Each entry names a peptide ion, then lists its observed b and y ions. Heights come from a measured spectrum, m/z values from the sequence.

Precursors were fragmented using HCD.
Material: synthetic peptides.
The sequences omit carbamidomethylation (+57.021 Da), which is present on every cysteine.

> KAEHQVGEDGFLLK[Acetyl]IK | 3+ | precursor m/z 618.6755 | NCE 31
147.1128	20	y1
200.1394	3	b2
233.6241	4	b4(2+)
260.1969	20	y2
297.6534	52	b5(2+)
328.7389	3	y5(2+)
329.1819	3	b3
347.1876	19	b6(2+)
375.6983	13	b7(2+)
402.2731	4	y6(2+)
430.3024	59	y3
440.2196	23	b8(2+)
466.2408	35	b4
488.2973	3	y8(2+)
497.7331	39	b9(2+)
526.2438	37	b10(2+)
543.3865	100	y4
594.2994	36	b5
599.7780	27	b11(2+)
656.3200	15	b12(2+)
656.4705	91	y5
693.3679	16	b6
712.8621	3	b13(2+)
750.3893	6	b7
763.4223	6	y13(2+)
803.5389	19	y6
860.5604	47	y7
863.4622	6	y15(2+)
879.4319	10	b8
975.5873	44	y8
994.4589	6	b9
1051.4803	31	b10
1104.6299	10	y9
1161.6514	54	y10
1198.5487	21	b11
1260.7198	10	y11

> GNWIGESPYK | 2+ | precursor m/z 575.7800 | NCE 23
147.1128	3	y1
172.0717	8	b2
358.1510	46	b3
407.2289	5	y3
471.2350	13	b4
490.2478	22	y8(2+)
494.2609	11	y4
623.3035	5	y5
680.3250	100	y6
793.4091	45	y7
979.4883	13	y8

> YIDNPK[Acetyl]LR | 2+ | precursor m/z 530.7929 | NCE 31
175.1190	5	y1
277.1547	11	b2
278.1843	5	y4(2+)
288.2030	3	y2
392.1816	6	b3
458.3085	2	y3
506.2245	1	b4
555.3613	37	y4
669.4042	29	y5
784.4312	100	y6
897.5153	10	y7

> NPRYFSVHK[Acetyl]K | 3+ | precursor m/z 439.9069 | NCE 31
147.1128	45	y1
159.1128	3	y2(2+)
227.6423	55	y3(2+)
277.1765	17	y4(2+)
317.2183	64	y2
320.6925	12	y5(2+)
368.2041	15	b3
383.1876	4	b6(2+)
454.2773	100	y3
531.2674	23	b4
553.3456	22	y4
586.3040	9	b9(2+)
602.3353	56	y9(2+)
640.3777	34	y5
678.3358	12	b5
765.3679	32	b6
787.4461	3	y6
864.4363	8	b7
950.5094	3	y7

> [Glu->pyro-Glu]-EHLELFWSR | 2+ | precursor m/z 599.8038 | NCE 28
175.1190	6	y1
249.0982	100	b2
262.1510	18	y2
362.1823	48	b3
448.2303	37	y3
491.2249	66	b4
544.2878	3	y8(2+)
595.2987	69	y4
604.3090	37	b5
708.3828	52	y5
751.3774	11	b6
837.4254	63	y6
937.4567	2	b7
950.5094	47	y7
1024.4886	1	b8

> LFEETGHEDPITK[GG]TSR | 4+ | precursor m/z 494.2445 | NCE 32
175.1190	7	y1
261.1598	18	b2
262.1510	10	y2
303.1719	5	y4(2+)
353.6957	14	y5(2+)
363.1987	38	y3
390.2024	3	b3
458.7642	25	y7(2+)
529.7249	7	b9(2+)
605.3365	35	y4
677.8391	4	y11(2+)
706.3842	100	y5
728.3630	7	y12(2+)
792.8843	12	y13(2+)
819.4683	10	y6
857.4056	7	y14(2+)
916.5211	18	y7
1031.5480	6	y8
1058.4425	12	b9
1155.4952	4	b10
1160.5906	4	y9

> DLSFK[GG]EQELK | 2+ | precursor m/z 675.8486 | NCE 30
147.1128	47	y1
229.1183	59	b2
260.1969	37	y2
316.1503	32	b3
389.2395	16	y3
444.7429	21	y6(2+)
517.2980	30	y4
518.2771	45	y7(2+)
561.7931	79	y8(2+)
618.3351	8	y9(2+)
646.3406	69	y5
705.3566	6	b5
834.3992	8	b6
888.4785	95	y6
1035.5469	45	y7
1091.5004	13	b8
1122.5790	100	y8
1204.5845	9	b9

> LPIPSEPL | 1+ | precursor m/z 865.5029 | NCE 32
132.1019	7	y1
211.1441	33	b2
229.1547	71	y2
324.2282	16	b3
358.1973	7	y3
421.2809	6	b4
508.3130	4	b5
542.2820	100	y5
637.3555	34	b6
655.3661	6	y6
752.4189	6	y7

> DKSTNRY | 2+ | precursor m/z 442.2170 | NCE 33
182.0812	5	y1
244.1292	9	b2
331.1612	3	b3
338.1823	1	y2
351.6801	2	b6(2+)
384.7036	7	y6(2+)
452.2252	5	y3
553.2729	22	y4
640.3049	100	y5

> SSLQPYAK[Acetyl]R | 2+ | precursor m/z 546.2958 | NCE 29
175.0713	4	b2
175.1190	3	y1
288.1554	5	b3
290.1661	1	y4(2+)
338.6925	9	y5(2+)
345.2245	2	y2
416.2140	4	b4
416.2616	3	y3
579.3250	4	y4
676.3777	100	y5
804.4363	8	y6
917.5203	2	y7

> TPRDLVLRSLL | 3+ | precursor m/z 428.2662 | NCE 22
132.1019	22	y1
235.6215	5	b4(2+)
292.1635	14	b5(2+)
301.2052	6	y5(2+)
341.6978	16	b6(2+)
350.7394	6	y6(2+)
398.2398	2	b7(2+)
470.2358	8	b4
476.2903	5	b8(2+)
488.3191	17	y4
519.8063	15	b9(2+)
542.8455	2	y9(2+)
576.3484	99	b10(2+)
583.3198	56	b5
591.3719	32	y10(2+)
601.4032	100	y5
682.3882	14	b6
700.4716	12	y6